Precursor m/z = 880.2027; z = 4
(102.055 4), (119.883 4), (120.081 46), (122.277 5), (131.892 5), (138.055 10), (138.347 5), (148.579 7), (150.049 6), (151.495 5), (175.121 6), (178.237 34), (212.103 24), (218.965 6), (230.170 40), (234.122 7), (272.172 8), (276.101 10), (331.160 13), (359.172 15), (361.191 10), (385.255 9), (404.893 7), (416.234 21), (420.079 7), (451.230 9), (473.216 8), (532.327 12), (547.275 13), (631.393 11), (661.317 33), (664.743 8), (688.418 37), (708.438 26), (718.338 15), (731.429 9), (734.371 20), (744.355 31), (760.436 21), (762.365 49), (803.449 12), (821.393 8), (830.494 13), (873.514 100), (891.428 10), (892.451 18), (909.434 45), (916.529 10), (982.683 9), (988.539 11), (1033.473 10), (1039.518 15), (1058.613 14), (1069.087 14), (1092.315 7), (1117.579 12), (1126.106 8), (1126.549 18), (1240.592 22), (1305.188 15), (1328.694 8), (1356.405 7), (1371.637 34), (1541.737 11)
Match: (+229.16)-ADMNTFPNFNFEDPK(+229.16)FEVIDK(+229.16)PQS [0.99]
Formula: C152[13C]12H244N33[15N]3O47S
Calculated monoisotopic mass: 3516.7844 Da
Matched intensity: 56%
Backbone bonds with an ion: 12 of 23
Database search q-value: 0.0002
Protein: ATP synthase peripheral stalk subunit F6, mitochondrial (ATP5PF, A0ABI7YEX0)
Residues: 98-121
Taxon: Felis catus
Neutral mass: 3516.782 Da
Order not fixed by the main ion series: A1-D2, P7-F9, F11-D13, P14-V18, P22-S24
Matched peaks: 102.055 (imm. E) | 120.081 (imm. F) | 212.103 (int(PN)) | 230.170 (whole tag) | 331.160 (y(3)) | 359.172 (int(FPN)) | 416.234 (b(2)) | 473.216 (int(PNFN)) | 547.275 (b(3)) | 661.317 (b(4)) | 688.418 (y(4)) | 731.429 (int(PK(+229.16)FE)) | 734.371 (a(5)) | 744.355 (b(5)-H2O) | 762.365 (b(5)) | 803.449 (y(5)) | 830.494 (int(PK(+229.16)FEV)) | 873.514 (y(11)++) | 891.428 (b(6)-H2O) | 909.434 (b(6)) | 916.529 (y(6)) | 1069.087 (y(14)++) | 1126.106 (y(15)++) | 1305.188 (y(18)++)

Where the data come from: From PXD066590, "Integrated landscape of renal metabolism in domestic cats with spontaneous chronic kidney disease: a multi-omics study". Source species: Felis catus. Conditions of this sample: material: kidney medulla. The digest was prepared with trypsin. Data acquired on Orbitrap Fusion Lumos.